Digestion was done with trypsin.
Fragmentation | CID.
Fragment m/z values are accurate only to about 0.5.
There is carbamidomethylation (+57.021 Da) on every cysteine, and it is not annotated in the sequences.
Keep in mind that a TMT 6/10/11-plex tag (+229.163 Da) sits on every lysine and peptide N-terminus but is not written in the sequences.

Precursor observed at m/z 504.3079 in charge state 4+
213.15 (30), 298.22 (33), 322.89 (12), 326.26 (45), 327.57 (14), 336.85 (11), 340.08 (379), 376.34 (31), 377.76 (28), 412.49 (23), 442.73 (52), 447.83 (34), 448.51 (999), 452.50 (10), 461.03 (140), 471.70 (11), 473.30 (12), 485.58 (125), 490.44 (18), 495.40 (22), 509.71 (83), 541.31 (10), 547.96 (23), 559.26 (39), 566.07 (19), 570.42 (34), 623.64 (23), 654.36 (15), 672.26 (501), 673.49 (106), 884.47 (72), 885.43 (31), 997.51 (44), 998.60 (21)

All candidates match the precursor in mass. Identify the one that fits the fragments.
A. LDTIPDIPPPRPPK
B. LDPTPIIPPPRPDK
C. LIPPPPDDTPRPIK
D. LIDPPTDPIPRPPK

Answer A: LDTIPDIPPPRPPK. Matches among the b and y ions: 16 for A, 1 for B, 1 for C and 5 for D.

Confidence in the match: secure
Peak assignments: y7+++ = 340.08, y1 = 376.34, y8+++ = 377.76, y5++ = 412.49, y10+++ = 448.51, y6++ = 461.03, y2 = 473.30, y7++ = 509.71, b8++ = 547.96, b3 = 559.26, y3 = 570.42, y9++ = 623.64, b4 or y10++ = 672.26, b6 = 884.47, b6 isotope = 885.43, b7 = 997.51, b7 isotope = 998.60